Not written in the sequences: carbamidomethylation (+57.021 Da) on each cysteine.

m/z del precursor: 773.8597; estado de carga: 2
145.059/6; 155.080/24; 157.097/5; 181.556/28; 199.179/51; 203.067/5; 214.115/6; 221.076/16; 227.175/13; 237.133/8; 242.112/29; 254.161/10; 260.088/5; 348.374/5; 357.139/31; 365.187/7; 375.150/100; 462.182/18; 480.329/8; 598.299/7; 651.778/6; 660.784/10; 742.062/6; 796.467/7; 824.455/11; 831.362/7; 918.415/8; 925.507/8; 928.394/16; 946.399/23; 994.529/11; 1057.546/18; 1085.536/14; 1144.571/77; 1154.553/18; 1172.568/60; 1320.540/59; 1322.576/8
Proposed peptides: {"LIPRQSETCSPGSD": "very high"}
Calculated mass: 1545.7093 Da
Matched intensity: 79%
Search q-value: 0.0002
Order not fixed by the main ion series: P3-R4, Q5-E7, P11-G12, S13-D14
Labelled peaks:
145.059/6 GS internal; 155.080/24 PG internal; 157.097/5 none; 181.556/28 none; 199.179/51 a2; 203.067/5 y2-H2O; 214.115/6 none; 221.076/16 y2; 227.175/13 b2; 237.133/8 none; 242.112/29 SPG internal; 254.161/10 PR internal; 260.088/5 y3-H2O; 348.374/5 none; 357.139/31 y4-H2O; 365.187/7 none; 375.150/100 y4; 462.182/18 y5; 480.329/8 b4; 598.299/7 none; 651.778/6 none; 660.784/10 none; 742.062/6 none; 796.467/7 a7; 824.455/11 b7; 831.362/7 none; 918.415/8 none; 925.507/8 b8; 928.394/16 none; 946.399/23 none; 994.529/11 none; 1057.546/18 a9; 1085.536/14 b9; 1144.571/77 a10; 1154.553/18 b10-H2O; 1172.568/60 b10; 1320.540/59 y12; 1322.576/8 none

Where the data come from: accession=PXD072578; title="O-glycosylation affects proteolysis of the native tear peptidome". The biological source of the sample is Homo sapiens. The sample: material: tear fluid; extract: endogenous peptides (10 kDa filtrate). Prep note: protease digestion skipped. How were the spectra acquired? On Orbitrap Eclipse, using HCD.